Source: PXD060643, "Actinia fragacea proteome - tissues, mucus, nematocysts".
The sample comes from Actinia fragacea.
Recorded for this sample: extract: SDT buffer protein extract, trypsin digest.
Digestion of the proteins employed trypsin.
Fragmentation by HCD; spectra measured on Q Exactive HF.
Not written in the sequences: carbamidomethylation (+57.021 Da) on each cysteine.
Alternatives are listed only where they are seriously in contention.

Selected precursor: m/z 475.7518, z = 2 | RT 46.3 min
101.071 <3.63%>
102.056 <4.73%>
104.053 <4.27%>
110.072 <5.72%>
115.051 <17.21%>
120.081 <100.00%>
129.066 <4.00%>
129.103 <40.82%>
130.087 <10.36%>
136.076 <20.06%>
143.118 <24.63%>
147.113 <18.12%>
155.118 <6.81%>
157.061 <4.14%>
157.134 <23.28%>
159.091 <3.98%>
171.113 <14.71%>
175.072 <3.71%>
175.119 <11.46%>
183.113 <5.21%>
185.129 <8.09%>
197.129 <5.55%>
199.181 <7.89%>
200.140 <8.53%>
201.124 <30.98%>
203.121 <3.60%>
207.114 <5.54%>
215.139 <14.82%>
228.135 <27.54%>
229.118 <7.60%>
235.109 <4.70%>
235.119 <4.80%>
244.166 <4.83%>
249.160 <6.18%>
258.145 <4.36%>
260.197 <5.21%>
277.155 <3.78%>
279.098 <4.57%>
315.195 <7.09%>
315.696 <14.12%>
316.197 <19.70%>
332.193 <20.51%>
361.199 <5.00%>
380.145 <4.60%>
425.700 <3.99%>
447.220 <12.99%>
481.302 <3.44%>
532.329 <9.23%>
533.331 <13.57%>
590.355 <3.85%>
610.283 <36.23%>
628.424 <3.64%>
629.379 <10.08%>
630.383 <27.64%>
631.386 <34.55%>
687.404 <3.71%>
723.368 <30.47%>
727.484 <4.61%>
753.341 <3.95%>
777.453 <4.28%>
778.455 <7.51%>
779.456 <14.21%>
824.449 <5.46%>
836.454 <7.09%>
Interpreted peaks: 129.103 y1-H2O, 610.283 y5, 723.368 y6, 228.135 b2, 332.193 y3, 136.076 imm. Y, 147.113 y1, 115.051 b1, 447.220 y4, 130.087 y1-NH3, 200.140 a2, 836.454 y7, 258.145 y2-NH3, 101.071 imm. Q
What it could be:
#1 (carb)-ALLYDGQK (strong, 90%)
Cleavages seen: 6 of 7
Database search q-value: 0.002
Protein match: DELTA-actitoxin-Afr1c (A0A515MEN7)
Residues the ladder does not order: G6-Q7